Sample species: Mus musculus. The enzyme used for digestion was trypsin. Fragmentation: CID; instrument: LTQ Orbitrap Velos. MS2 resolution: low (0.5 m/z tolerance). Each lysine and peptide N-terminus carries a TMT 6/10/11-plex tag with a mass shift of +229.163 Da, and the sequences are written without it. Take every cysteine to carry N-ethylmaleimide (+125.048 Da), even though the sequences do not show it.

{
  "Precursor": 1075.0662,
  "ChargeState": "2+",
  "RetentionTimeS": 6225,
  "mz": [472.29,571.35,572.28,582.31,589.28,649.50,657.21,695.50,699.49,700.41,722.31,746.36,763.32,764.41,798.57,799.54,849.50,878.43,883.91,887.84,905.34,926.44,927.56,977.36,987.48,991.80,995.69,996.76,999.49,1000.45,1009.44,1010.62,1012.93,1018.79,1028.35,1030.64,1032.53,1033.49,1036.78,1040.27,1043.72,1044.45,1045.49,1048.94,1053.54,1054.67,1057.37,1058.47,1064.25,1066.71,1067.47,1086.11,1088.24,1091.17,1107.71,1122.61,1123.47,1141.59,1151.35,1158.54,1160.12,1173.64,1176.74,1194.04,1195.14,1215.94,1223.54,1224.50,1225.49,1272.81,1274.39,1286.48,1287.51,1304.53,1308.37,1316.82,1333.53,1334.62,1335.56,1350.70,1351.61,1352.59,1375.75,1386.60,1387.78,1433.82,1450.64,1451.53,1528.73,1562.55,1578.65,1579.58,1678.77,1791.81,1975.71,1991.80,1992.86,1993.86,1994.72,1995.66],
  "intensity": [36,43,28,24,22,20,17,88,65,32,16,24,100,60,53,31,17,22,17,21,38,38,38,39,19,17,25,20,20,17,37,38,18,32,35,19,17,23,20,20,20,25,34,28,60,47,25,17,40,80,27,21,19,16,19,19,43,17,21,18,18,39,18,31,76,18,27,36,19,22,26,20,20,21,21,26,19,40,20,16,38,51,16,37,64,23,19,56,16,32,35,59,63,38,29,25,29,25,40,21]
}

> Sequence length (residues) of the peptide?
The peptide is 16 residues long.

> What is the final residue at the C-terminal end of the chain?
It is arginine (R).

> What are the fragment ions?
472.29 -> b2 | 571.35 -> b3 | 649.50 -> y5 | 699.49 -> b4 | 700.41 -> b4 isotope | 746.36 -> y6-NH3 | 763.32 -> y6 | 764.41 -> y6 isotope | 798.57 -> b5 | 799.54 -> b5 isotope | 878.43 -> y7 | 926.44 -> b6 | 999.49 -> a7 | 1009.44 -> y8 | 1010.62 -> b7-NH3 | 1122.61 -> y9 | 1223.54 -> y10 | 1351.61 -> y11 | 1386.60 -> b10 | 1450.64 -> y12 | 1578.65 -> y13

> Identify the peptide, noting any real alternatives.
ELVQVQTLMDNMTLER
Conf.: firm

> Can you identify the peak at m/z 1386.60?
The peak at m/z 1386.60 belongs to b10, i.e. the first 10 residues (ELVQVQTLMD), charge 1+.

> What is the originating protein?
Early endosome antigen 1 (Eea1, Q8BL66), residues 229 to 244.

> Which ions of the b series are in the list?
b2, b3, b4, b5, b6 and b10.

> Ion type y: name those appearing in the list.
y5, y6, y7, y8, y9, y10, y11, y12 and y13.